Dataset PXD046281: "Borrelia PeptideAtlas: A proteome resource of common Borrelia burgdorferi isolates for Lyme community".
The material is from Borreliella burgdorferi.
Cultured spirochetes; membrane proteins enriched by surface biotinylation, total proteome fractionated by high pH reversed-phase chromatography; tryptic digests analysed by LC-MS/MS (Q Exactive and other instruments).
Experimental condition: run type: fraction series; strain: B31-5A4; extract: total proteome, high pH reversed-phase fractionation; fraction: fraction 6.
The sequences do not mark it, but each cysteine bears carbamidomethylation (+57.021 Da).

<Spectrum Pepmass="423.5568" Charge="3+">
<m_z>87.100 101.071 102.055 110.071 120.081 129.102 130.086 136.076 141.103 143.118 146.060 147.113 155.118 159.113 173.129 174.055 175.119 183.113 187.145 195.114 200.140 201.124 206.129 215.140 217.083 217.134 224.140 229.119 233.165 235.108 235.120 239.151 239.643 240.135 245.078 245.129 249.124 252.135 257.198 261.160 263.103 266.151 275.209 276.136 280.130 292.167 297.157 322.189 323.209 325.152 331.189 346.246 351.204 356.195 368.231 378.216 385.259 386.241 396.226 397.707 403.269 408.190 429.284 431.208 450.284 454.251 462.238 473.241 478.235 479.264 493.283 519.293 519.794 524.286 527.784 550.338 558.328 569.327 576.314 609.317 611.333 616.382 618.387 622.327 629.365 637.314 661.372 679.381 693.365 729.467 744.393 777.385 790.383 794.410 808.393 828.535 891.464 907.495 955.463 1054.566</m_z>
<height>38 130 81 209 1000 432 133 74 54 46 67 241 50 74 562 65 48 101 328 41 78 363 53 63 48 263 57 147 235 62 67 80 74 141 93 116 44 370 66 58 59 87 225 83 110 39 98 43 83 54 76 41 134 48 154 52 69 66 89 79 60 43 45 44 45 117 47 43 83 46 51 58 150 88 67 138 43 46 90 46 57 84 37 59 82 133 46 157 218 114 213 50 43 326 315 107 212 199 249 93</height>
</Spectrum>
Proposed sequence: LSLFDAEM(+15.99)AKK 99%
Modified residues: oxidation on M8
Precursor error: +0.3 ppm
Explained intensity: 40%
Bonds covered: 9 of 10
Residues whose order the peaks leave open: L1-S2
Peak annotations: 102.055 = Imm-E | 120.081 = Imm-F | 129.102 = y1-H2O | 130.086 = y1-NH3 | 147.113 = y1 | 173.129 = a2 | 183.113 = b2-H2O | 201.124 = b2 | 257.198 = y2-H2O | 275.209 = y2 | 346.246 = y3 | 429.284 = y4-CH4SO | 478.235 = y8++ | 493.283 = y4 | 558.328 = y5-CH4SO | 622.327 = y5 | 629.365 = y6-CH4SO | 693.365 = y6 | 744.393 = y7-CH4SO | 790.383 = y7-H2O | 808.393 = y7 | 891.464 = y8-CH4SO | 955.463 = y8